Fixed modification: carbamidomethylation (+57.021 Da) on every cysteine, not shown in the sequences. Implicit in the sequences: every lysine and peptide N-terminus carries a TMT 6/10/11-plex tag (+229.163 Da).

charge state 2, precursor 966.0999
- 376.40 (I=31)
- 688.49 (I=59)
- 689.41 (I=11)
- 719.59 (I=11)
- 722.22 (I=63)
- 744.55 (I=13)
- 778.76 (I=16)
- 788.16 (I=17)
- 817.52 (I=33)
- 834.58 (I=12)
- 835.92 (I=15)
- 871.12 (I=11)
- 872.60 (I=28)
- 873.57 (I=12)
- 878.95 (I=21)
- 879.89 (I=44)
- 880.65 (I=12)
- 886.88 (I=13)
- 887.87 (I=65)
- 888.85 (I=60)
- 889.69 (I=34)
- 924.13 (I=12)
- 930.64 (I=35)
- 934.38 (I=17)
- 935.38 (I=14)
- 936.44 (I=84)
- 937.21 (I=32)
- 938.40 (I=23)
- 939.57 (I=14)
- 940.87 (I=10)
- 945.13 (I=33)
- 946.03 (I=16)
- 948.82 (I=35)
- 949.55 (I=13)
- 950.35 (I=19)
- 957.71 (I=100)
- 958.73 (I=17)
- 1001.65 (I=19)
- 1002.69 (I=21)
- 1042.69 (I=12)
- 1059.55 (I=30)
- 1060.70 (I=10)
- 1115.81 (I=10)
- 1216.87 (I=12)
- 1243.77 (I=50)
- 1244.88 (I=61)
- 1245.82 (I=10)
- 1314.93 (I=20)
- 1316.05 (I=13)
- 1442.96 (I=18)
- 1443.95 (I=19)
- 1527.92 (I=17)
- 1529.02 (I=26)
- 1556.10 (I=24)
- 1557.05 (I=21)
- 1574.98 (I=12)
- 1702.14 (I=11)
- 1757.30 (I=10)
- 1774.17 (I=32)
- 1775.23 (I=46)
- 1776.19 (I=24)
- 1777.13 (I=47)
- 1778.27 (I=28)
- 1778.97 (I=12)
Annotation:
376.40: y1 +K
688.49: y4 +AQI
817.52: y5 +E
930.64: y6 +I
1059.55: y7 +E
872.60: b3 +RKE
1001.65: b4 +E
1243.77: b6 +IE
1314.93: b7 +A
1442.96: b8 +Q
722.22: b8(2+)
1042.69: y7-NH3
1529.02: y9-NH3
1527.92: y9-H2O or a9
689.41: y4 M+1
873.57: b3 M+1
1060.70: y7 M+1
1316.05: b7 M+1
1443.95: b8 M+1
Top candidate: RKEEIEAQIK
How sure: near certain
Alternatives: nothing close
PTMs: only the fixed ones; Elemental formula: C77[13C]12H154N19[15N]3O24; Monoisotopic mass: 1930.1820 Da; Intensity explained: 30%; From protein: 26S proteasome non-ATPase regulatory subunit 9 (PSMD9, O00233); Protein positions: 29-38; Species: Homo sapiens; Precursor neutral mass: 1930.185 Da; Order not shown by the fragments: R1-E3

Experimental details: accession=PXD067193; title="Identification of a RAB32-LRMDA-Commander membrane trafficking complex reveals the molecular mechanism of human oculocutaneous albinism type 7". Source organism: Homo sapiens. Conditions of this sample: material: GFP-trap pulldown from cultured cells; treatment: GFP-trap pull-down; method: TMT 10plex, high-pH fractionated, SPS-MS3, Proteome Discoverer result file. Enzyme: trypsin. Ions fragmented via CID. Fragment masses are of low resolution, good to about 0.5 m/z.